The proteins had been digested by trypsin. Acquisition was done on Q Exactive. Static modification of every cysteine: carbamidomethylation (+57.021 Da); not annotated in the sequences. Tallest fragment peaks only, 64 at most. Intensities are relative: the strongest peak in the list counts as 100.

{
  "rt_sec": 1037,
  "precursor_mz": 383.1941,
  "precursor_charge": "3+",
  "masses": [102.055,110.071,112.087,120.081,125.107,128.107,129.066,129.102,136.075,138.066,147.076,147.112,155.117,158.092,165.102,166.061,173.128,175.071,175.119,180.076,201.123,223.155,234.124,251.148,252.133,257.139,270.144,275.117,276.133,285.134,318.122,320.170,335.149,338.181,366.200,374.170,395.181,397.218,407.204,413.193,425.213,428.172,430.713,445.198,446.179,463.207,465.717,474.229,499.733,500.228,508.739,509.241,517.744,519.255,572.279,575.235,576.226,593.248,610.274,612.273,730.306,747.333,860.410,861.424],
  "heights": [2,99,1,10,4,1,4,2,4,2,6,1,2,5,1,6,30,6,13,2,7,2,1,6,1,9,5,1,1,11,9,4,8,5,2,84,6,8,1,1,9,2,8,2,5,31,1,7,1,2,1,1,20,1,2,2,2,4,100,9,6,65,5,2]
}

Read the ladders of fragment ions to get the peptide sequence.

The precursor, m/z 383.1941 with charge state 3+, has neutral mass 1146.560 Da.

Beginning at water plus a proton (19.018), read the y ions from the C-terminus:
y1 175.119: +156.101 = R
y2 335.149: +160.030 = C(+57.02)
y3 463.207: +128.058 = Q
y4 610.274: +147.067 = F
y5 747.333: +137.059 = H
y6 860.410: +113.077 = L/I
Delta mass, final y ion to intact peptide (MH+): 287.16 = a gap that fits M + R (order open)

Combined: [287.16]LHFQCR. These steps give only the mass of each gap. Each L may be isoleucine.

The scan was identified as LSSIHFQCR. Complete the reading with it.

- LSS: calculated 287.148, observed 287.16
Peptide mass: 1146.560 Da (calculated).

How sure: 99%
Marked peaks: 110.07 [immonium H], 112.09 [immonium R-NH3], 120.08 [immonium F], 147.08 [internal SS-CO], 158.09 [y1-NH3], 173.13 [a2], 175.07 [internal SS], 175.12 [y1], 201.12 [b2], 223.16 [internal IH-CO], 251.15 [internal IH], 257.14 [internal HF-CO], 270.14 [b3-H2O], 276.13 [internal FQ], 285.13 [internal HF], 318.12 [y2-NH3], 320.17 [internal SIH-H2O], 335.15 [y2], 338.18 [internal SIH], 374.17 [y5(2+)], 413.19 [internal HFQ], 425.21 [internal SSIH], 430.71 [y6(2+)], 445.20 [y3-H2O], 446.18 [y3-NH3], 463.21 [y3], 465.72 [y7-NH3(2+)], 474.23 [y7(2+)], 508.74 [y8-H2O(2+)], 509.24 [y8-H2O(2+)+i], 517.74 [y8(2+)], 593.25 [y4-NH3], 610.27 [y4], 730.31 [y5-NH3], 747.33 [y5], 860.41 [y6]